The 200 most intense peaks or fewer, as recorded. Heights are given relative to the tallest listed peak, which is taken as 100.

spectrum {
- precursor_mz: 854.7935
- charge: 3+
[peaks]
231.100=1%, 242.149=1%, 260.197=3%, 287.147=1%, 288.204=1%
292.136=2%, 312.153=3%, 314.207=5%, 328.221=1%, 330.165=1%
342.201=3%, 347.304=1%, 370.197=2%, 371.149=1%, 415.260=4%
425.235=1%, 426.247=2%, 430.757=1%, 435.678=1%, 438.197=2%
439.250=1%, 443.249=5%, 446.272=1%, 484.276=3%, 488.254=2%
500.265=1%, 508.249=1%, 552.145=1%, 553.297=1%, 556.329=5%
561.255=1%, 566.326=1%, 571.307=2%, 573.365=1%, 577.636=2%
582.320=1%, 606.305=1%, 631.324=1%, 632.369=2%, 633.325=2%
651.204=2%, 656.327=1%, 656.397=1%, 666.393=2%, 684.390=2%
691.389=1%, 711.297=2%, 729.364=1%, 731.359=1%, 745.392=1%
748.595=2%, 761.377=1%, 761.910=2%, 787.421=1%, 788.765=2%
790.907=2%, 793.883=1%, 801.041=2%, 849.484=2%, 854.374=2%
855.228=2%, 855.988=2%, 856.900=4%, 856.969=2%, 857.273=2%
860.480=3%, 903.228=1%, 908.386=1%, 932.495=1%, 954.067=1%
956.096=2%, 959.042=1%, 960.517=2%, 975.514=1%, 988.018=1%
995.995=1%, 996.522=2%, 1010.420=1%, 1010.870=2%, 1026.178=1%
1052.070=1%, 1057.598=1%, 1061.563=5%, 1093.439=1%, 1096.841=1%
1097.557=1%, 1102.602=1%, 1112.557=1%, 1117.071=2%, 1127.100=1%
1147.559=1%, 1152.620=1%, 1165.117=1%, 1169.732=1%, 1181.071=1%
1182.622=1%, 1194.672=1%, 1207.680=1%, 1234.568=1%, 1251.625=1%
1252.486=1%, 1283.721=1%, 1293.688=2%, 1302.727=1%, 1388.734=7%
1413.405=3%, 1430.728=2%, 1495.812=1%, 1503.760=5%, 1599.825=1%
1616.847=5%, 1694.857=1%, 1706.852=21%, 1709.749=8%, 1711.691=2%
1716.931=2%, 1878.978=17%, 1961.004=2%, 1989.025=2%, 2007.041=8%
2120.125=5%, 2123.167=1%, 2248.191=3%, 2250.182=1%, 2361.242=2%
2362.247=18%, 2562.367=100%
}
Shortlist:
* TVLELQYVLDKLGDDEVRTDLK: confident
PTMs: none
Formula: C113H188N28O39
Calculated monoisotopic mass: 2561.3588 Da
Error: -0.1 ppm
Share of listed intensity explained: 55%
Bond coverage: 14 of 21
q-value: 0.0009
Source protein: Caprin-1 (CAPRIN1, Q14444)
Measured neutral mass: 2561.359 Da
Assignments: 260.197 is y2 | 632.369 is y5 | 860.480 is y7 | 975.514 is y8 | 488.254 is y8^2+ | 1147.559 is y10 | 1388.734 is y12 | 1503.760 is y13 | 1616.847 is y14 | 1878.978 is y16 | 2007.041 is y17 | 2120.125 is y18 | 2362.247 is y20 | 314.207 is b3 | 443.249 is b4 | 556.329 is b5 | 684.390 is b6 | 1302.727 is b11 | 1599.825 is y14-NH3 | 1989.025 is y17-H2O | 425.235 is b4-H2O | 656.397 is a6 | 2562.367 is precursor | 312.153 is TDL-H2O internal | 330.165 is TDL internal | 342.201 is VLE internal | 484.276 is LELQ internal

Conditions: The biological source of the sample is Homo sapiens. Sample details: strain: Caco-2; material: cells. The digestion used trypsin. Instrument = Q Exactive. Charge deconvolution was applied to those fragments whose charge was readable.